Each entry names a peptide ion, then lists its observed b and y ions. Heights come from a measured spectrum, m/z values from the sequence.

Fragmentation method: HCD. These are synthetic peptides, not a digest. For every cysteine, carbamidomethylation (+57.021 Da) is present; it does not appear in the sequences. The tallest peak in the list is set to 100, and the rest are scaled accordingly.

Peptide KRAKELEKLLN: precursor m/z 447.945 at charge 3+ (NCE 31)
<peaks>
* 133.061=100% y1
* 548.846=78% b9 2+
* 605.388=75% b10 2+
* 492.303=31% b8 2+
* 307.193=25% b5 2+
* 363.735=18% b6 2+
* 616.366=18% y5
* 359.229=16% y3
* 246.145=15% y2
* 613.378=13% b5
* 729.451=13% y6
* 428.256=11% b7 2+
* 855.505=10% b7
* 487.324=7% y4
* 242.671=6% b4 2+
* 726.462=6% b6
* 356.240=5% b3
* 607.367=5% y10 2+
* 983.600=3% b8
* 285.203=2% b2
</peaks>

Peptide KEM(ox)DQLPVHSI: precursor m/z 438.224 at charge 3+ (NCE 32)
<peaks>
* 552.314=100% y5
* 356.193=81% y3
* 110.071=62% H immonium
* 648.266=49% b5
* 276.661=34% y5 2+
* 132.102=27% y1
* 520.207=25% b4
* 405.180=14% b3
* 455.261=11% y4
* 219.134=8% y2
* 324.637=7% b5 2+
* 258.145=6% b2
* 665.398=6% y6
* 761.350=6% b6
* 260.607=2% b4 2+
* 333.203=2% y6 2+
</peaks>

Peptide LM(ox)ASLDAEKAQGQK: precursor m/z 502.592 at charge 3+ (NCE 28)
<peaks>
* 623.325=100% y12 2+
* 696.843=30% y13 2+
* 587.807=22% y11 2+
* 261.127=14% b2
* 430.235=12% y8 2+
* 531.289=10% y5
* 544.291=9% y10 2+
* 487.749=7% y9 2+
* 147.113=6% y1
* 659.383=5% y6
* 330.195=4% y6 2+
* 974.490=4% y9
* 332.164=3% b3
* 332.193=3% y3
* 460.251=3% y4
* 488.244=3% b9 2+
* 532.280=3% b5
* 788.426=3% y7
* 859.463=3% y8
* 419.196=2% b4
* 647.307=2% b6
* 975.482=2% b9
* 1087.574=1% y10
</peaks>

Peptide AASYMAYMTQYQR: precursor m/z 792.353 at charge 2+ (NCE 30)
<peaks>
* 1060.488=100% y8
* 989.451=92% y7
* 826.388=59% y6
* 1191.529=56% y9
* 695.347=42% y5
* 230.114=15% b3
* 466.241=14% y3
* 594.299=14% y4
* 143.081=10% b2
* 175.119=10% y1
* 524.217=9% b5
* 1354.592=8% y10
* 393.177=7% b4
* 303.178=6% y2
* 595.254=6% b6
* 1441.624=6% y11
* 758.318=3% b7
* 596.268=2% y9 2+
</peaks>

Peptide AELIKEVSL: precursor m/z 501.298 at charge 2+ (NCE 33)
<peaks>
* 201.087=100% b2
* 575.340=56% y5
* 219.134=50% y2
* 132.102=44% y1
* 314.171=41% b3
* 688.424=34% y6
* 801.508=26% y7
* 684.393=24% b6
* 783.461=16% b7
* 427.255=10% b4
* 870.493=8% b8
* 447.245=3% y4
* 318.202=1% y3
* 401.258=1% y7 2+
* 930.551=1% y8
</peaks>

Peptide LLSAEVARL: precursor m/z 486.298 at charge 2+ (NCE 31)
<peaks>
* 745.420=100% y7
* 227.175=14% b2
* 587.351=14% y5
* 458.309=13% y4
* 658.388=13% y6
* 858.504=10% y8
* 359.240=5% y3
* 132.102=3% y1
* 314.207=3% b3
* 420.751=2% b8 2+
* 840.494=2% b8
</peaks>

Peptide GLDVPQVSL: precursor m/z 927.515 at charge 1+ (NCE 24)
<peaks>
* 543.314=100% y5
* 709.388=33% b7
* 796.420=11% b8
* 610.320=7% b6
* 385.208=3% b4
* 642.382=3% y6
* 286.140=2% b3
* 482.261=2% b5
</peaks>

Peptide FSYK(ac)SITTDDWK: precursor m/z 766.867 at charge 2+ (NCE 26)
<peaks>
* 965.457=100% y8
* 765.341=43% y6
* 649.817=42% y10 2+
* 1135.563=35% y9
* 568.277=26% b4
* 878.425=25% y7
* 333.192=21% y2
* 664.294=16% y5
* 1298.626=15% y10
* 235.108=9% b2
* 147.113=6% y1
* 448.219=6% y3
* 563.246=6% y4
* 693.333=6% y11 2+
* 1385.658=5% y11
* 655.309=4% b5
* 398.171=2% b3
* 768.393=2% b6
* 869.440=2% b7
* 1200.542=2% b10
* 1386.621=2% b11
</peaks>

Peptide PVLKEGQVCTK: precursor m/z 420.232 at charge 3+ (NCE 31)
<peaks>
* 821.382=100% y7
* 475.242=68% y8 2+
* 692.340=61% y6
* 408.191=50% y3
* 531.784=47% y9 2+
* 949.477=44% y8
* 197.128=36% b2
* 507.260=31% y4
* 581.318=28% y10 2+
* 248.160=23% y2
* 147.113=20% y1
* 310.213=12% b3
* 635.318=7% y5
* 752.430=7% b7
* 376.719=2% b7 2+
</peaks>

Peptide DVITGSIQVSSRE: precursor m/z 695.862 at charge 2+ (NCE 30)
<peaks>
* 1063.538=100% y10
* 962.490=80% y9
* 215.103=76% b2
* 705.353=55% y6
* 478.226=45% y4
* 328.187=31% b3
* 577.294=31% y5
* 818.437=24% y7
* 905.469=24% y8
* 429.234=19% b4
* 1176.622=16% y11
* 391.194=13% y3
* 148.060=11% y1
* 532.273=10% y10 2+
* 588.815=8% y11 2+
* 573.288=5% b6
* 304.162=4% y2
* 486.256=3% b5
* 686.372=3% b7
* 814.430=2% b8
* 913.499=2% b9
* 353.180=1% y6 2+
* 409.722=1% y7 2+
</peaks>

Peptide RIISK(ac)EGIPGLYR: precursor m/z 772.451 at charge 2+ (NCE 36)
<peaks>
* 175.119=100% y1
* 939.562=89% b8
* 775.446=67% y7
* 605.341=58% y5
* 1274.710=55% y11
* 826.478=51% b7
* 1161.626=44% y10
* 1387.794=44% y12
* 1093.636=39% b10
* 904.489=30% y8
* 769.457=29% b6
* 1206.720=28% b11
* 1074.594=13% y9
* 1369.784=13% b12
</peaks>

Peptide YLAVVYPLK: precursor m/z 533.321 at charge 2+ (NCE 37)
<peaks>
* 357.250=100% y3
* 277.155=34% b2
* 520.313=24% y4
* 147.113=20% y1
* 789.487=19% y7
* 260.197=13% y2
* 348.192=11% b3
* 619.381=8% y5
* 718.450=6% y6
* 447.260=2% b4
* 902.571=2% y8
</peaks>

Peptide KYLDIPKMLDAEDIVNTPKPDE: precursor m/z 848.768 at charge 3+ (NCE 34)
<peaks>
* 360.140=100% y3
* 585.288=72% y5
* 633.361=46% b5
* 766.887=38% b13 2+
* 800.378=26% y7
* 899.447=24% y8
* 520.277=21% b4
* 686.336=17% y6
* 292.166=14% b2
* 488.235=14% y4
* 405.250=13% b3
* 263.087=11% y2
* 1127.558=11% y10
* 609.334=8% b10 2+
* 148.060=7% y1
* 823.429=7% b14 2+
* 956.472=7% y17 2+
* 1012.531=7% y9
* 495.278=5% b8 2+
* 1327.638=5% y12
* 709.373=4% b12 2+
* 989.549=4% b8
* 1256.600=4% y11
* 551.820=3% b9 2+
* 644.852=3% b11 2+
* 730.413=3% b6
* 858.508=3% b7
* 872.963=3% b15 2+
* 1102.633=3% b9
* 1208.601=3% y21 2+
* 1442.665=3% y13
* 1217.660=1% b10
* 1532.766=1% b13
</peaks>